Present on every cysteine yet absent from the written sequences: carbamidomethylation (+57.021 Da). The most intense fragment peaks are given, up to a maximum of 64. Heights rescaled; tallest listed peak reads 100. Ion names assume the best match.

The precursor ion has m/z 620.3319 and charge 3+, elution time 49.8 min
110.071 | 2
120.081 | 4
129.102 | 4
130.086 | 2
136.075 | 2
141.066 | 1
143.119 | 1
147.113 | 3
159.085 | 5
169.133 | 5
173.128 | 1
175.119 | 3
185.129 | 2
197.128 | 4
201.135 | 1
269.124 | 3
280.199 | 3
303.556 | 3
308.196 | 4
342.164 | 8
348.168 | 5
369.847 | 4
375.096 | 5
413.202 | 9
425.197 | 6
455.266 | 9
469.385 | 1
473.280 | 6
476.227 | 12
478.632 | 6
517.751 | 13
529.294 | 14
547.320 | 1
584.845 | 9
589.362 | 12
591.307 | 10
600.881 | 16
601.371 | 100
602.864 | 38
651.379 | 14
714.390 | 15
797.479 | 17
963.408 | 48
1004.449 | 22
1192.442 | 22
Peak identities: y1 +K 147.113, y5 601.371, y7 +PV 797.479, b3 +(pyro)-QVH 348.168, b5 +GA 476.227, b9 963.408, y1-H2O 129.102, y1-NH3 130.086, int. VP-CO 169.133, int. VP 197.128, int. PPL 308.196, int. PPLF 455.266, imm. H 110.071, imm. F 120.081
First choice: (pyro)-QVHGAKEDDVPVPPLFK (85%)
Molecular formula: C86H131N21O25; Calculated mass: 1857.9625 Da; Precursor error: +6.1 ppm; Backbone bonds with an ion: 6 of 16; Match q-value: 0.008; Protein's organism: Chlamydomonas reinhardtii

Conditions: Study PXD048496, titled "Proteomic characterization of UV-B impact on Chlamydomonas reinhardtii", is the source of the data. Sample source (organism): Chlamydomonas reinhardtii. Sample details: material: cells, membrane-enriched pellet; treatment: control (UV-B blocked); time: 16 h; medium: High Salt Medium. Enzyme: trypsin. Mass spectrometer used: Q Exactive HF.